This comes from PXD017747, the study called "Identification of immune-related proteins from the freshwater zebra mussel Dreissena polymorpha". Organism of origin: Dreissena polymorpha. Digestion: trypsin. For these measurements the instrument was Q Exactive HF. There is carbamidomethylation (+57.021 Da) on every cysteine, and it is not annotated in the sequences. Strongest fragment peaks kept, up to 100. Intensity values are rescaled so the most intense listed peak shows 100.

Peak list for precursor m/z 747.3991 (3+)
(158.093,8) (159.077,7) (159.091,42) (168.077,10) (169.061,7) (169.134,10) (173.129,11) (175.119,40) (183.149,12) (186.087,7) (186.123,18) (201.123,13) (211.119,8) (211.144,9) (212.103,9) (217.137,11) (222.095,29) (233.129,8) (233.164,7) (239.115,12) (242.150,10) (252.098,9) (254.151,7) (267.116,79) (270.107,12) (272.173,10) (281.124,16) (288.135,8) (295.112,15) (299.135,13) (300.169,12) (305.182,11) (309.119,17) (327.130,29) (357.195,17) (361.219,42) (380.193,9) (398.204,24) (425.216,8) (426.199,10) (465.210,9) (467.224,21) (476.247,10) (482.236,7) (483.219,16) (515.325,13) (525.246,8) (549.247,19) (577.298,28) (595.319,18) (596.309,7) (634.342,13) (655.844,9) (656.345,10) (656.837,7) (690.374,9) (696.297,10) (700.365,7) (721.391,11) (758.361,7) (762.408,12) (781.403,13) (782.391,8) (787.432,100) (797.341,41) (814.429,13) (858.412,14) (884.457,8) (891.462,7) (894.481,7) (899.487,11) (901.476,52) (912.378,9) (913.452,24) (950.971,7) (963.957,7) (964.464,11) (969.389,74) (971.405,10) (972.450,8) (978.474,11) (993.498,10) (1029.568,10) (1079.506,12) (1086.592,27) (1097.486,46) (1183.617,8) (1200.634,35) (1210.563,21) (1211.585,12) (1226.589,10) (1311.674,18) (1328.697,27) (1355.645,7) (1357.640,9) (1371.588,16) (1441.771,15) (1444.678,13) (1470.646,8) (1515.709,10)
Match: QGTGVGLWIQNGKNPLTDSVR (near certain, 99%)
PTMs: none | Chemical formula: C97H158N30O31 | Share of listed intensity explained: 48% | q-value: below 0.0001 | Protein: Uncharacterized protein (DPMN_165469, A0A9D4EVD6) | Location: 162-182 | Precursor neutral mass: 2239.175 Da | Order taken from the database: Q1-G2, T3-V5, G6-L7, S19-V20
Matched peaks:
- y1, 175.119
- y3, 361.219
- y4, 476.247
- y5, 577.298
- y6, 690.374
- y7, 787.432
- y8, 901.476
- y9, 1029.568
- y10, 1086.592
- y11, 1200.634
- y12, 1328.697
- y13, 1441.771
- y13^2, 721.391
- y14^2, 814.429
- y16^2, 899.487
- b2, 186.087
- y8-NH3, 884.457
- y11-NH3, 1183.617
- y12-NH3, 1311.674
- y12-H2O^2, 655.844
- b2-H2O, 168.077
- b2-NH3, 169.061
- b3-NH3, 270.107
- b4-NH3, 327.130
- b5-H2O, 425.216
- b5-NH3, 426.199
- b6-H2O, 482.236
- b6-NH3, 483.219
- b7-H2O, 595.319
- b7-NH3, 596.309
- b8-H2O, 781.403
- b8-NH3, 782.391
- b9-H2O, 894.481
- a2, 158.093
- internal-GT, 159.077
- internal-PL-CO, 183.149
- internal-GK, 186.123
- internal-PL, 211.144
- internal-NP, 212.103
- internal-IQ, 242.150
- internal-LW, 300.169
- internal-GLW, 357.195
- immonium W, 159.091
- y12-H2O^2 M+1, 656.345